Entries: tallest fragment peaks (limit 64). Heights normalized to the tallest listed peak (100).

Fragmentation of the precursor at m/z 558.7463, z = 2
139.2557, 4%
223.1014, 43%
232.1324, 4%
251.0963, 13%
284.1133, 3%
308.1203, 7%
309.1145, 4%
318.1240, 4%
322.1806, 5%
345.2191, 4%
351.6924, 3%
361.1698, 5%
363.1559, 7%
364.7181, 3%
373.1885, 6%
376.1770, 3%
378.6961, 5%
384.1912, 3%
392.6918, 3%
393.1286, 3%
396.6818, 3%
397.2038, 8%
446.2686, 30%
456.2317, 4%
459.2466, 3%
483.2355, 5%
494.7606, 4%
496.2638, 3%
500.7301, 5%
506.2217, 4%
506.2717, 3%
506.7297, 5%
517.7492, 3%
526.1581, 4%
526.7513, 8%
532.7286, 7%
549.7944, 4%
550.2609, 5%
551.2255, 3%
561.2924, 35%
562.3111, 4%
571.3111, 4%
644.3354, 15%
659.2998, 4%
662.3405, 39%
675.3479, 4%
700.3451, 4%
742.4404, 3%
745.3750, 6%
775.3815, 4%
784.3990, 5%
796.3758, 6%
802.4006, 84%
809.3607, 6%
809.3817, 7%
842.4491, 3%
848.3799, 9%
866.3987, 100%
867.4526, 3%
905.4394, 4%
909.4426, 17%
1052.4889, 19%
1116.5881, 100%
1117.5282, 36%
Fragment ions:
* 345.2191 = y3 +LGR
* 446.2686 = y4 +T
* 561.2924 = y5 +D
* 662.3405 = y6 +T
* 809.3817 = y7 +M[+15.9949]
* 866.3987 = y8 +G
* 251.0963 = b2 +SY
* 308.1203 = b3 +G
* 644.3354 = y6-H2O
* 745.3750 = y7-CH4SO
* 396.6818 = y7-NH3++
* 802.4006 = y8-CH4SO
* 848.3799 = y8-H2O
* 506.2217 = y9-H2O++
* 223.1014 = a2
* 526.7513 = prec-CH4SO++
* 318.1240 = internal-TDT
Best hit: SYGM[+15.9949]TDTLGR, probability 99%
Chemical formula: C45H73N13O18S
Calculated mass: 1115.4917 Da
Precursor mass error: -12.2 ppm
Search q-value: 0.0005
Peptide ends: one end was not made by the enzyme

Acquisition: Digestion protease: trypsin.